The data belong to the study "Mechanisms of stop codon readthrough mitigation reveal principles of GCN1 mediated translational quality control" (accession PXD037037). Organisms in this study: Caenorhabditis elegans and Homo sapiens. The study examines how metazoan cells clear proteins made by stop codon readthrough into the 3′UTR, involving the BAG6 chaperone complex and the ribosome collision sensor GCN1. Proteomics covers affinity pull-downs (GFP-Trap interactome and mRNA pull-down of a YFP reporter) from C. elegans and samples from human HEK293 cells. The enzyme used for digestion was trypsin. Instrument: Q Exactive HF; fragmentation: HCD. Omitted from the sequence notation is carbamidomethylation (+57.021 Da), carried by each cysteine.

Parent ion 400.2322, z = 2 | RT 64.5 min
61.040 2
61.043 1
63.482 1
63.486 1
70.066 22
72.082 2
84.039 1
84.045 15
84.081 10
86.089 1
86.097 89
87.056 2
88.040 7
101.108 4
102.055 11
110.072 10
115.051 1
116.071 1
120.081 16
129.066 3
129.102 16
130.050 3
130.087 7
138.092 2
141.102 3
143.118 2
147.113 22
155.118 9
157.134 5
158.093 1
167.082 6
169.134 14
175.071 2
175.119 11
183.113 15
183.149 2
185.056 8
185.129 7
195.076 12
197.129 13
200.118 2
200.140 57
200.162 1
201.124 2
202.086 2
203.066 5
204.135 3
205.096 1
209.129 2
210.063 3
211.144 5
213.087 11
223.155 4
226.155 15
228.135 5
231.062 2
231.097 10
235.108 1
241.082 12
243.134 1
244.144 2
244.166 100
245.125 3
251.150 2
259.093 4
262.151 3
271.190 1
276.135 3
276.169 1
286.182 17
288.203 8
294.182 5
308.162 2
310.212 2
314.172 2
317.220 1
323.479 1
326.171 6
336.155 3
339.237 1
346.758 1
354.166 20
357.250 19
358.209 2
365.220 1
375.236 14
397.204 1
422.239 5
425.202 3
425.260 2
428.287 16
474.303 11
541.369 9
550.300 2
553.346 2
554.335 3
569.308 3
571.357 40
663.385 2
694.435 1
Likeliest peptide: EELALPK
Certainty: 0.95
Runners-up: none close
Formula: C36H62N8O12 | Precursor mass error: +1.4 ppm | Explained intensity: 52% | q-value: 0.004 | Observed mass: 798.450 Da | Residues whose order the peaks leave open: none
Fragment ions:
* 147.113 = y1
* 244.166 = y2
* 357.250 = y3
* 428.287 = y4
* 541.369 = y5
* 271.190 = y5++
* 259.093 = b2
* 129.102 = y1-H2O
* 130.087 = y1-NH3
* 226.155 = y2-H2O
* 339.237 = y3-H2O
* 241.082 = b2-H2O
* 354.166 = b3-H2O
* 425.202 = b4-H2O
* 102.055 = a1
* 231.097 = a2
* 157.134 = int LA-CO
* 183.149 = int LP-CO
* 185.129 = int LA
* 211.144 = int LP
* 243.134 = int EL
* 314.172 = int ELA
* 70.066 = imm(P)
* 84.045 = imm(E-H2O)
* 84.081 = imm(K-NH3)
* 86.097 = imm(L/I)
* 101.108 = imm(K)